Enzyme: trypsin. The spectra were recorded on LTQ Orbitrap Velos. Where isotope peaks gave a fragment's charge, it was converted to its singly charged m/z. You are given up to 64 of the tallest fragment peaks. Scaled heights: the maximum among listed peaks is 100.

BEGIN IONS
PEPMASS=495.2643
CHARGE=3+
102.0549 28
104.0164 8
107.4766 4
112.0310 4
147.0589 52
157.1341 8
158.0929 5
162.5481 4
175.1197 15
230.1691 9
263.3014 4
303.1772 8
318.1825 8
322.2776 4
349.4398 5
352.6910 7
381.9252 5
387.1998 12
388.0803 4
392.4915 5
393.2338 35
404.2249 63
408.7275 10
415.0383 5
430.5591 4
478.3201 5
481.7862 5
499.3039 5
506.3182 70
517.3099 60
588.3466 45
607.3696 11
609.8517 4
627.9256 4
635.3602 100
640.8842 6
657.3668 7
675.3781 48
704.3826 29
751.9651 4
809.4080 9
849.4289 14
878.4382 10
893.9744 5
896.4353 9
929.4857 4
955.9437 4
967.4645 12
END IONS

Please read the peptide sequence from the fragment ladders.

The precursor ion at m/z 495.2643 carries charge 3+, so its neutral mass is 1482.771 Da.

The y series goes from the C-terminus, and its starting value is water plus a proton (19.018):
y1 175.1197: +156.1019 = R
y2 303.1772: +128.0575 = Q
y3 404.2249: +101.0477 = T
y4 517.3099: +113.0850 = L/I
y5 588.3466: +71.0367 = A
y6 675.3781: +87.0315 = S
y7 849.4289: +174.0508 = C(+71.04)
Whole peptide (MH+) minus the last y ion: 634.35 = an open gap

The b ions, taken from the N-terminus, build up from a proton (1.007):
b1 393.2338: +392.2265 = Y with the terminal +229.16
b2 506.3182: +113.0844 = L/I
b3 635.3602: +129.0420 = E
b4 809.4080: +174.0478 = C(+71.04)
b5 896.4353: +87.0273 = S

Match = [TMT6plex]-YLEC[Propionamide]SALTQR, mass (calc.) = 1482.770 Da. The mass differences alone cannot distinguish L from I.

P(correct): 0.99
Annotation:
mz,ion
635.36,b3
506.32,b2
404.22,y3
517.31,y4
675.38,y6
588.35,y5
393.23,b1
102.05,immonium E
175.12,y1
849.43,y7
387.20,y3-NH3
607.37,a3
896.44,b5
809.41,b4
230.17,tag ion
303.18,y2
657.37,y6-H2O
158.09,y1-NH3
478.32,a2
499.30,y4-H2O